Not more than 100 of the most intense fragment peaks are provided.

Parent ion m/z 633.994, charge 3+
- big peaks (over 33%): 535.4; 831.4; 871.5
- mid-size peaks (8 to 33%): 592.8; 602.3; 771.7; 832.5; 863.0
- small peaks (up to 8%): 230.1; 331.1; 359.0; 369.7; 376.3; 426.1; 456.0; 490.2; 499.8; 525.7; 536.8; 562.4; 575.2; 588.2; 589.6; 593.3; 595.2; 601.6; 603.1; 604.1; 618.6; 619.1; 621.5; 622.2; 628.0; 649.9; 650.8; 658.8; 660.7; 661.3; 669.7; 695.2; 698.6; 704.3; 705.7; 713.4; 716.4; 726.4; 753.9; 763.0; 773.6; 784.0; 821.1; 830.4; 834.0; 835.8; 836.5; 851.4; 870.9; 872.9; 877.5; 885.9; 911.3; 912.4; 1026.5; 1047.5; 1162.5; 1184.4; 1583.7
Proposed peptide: no peptide assigned
Neutral mass: 1898.960 Da

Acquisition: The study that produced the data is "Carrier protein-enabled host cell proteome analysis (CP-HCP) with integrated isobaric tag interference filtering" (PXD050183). This sample is of Escherichia coli origin. Protease for the digest: trypsin. The instrument was Orbitrap Fusion, and the fragmentation method was CID. Fragment masses are of low resolution, good to about 0.5 m/z.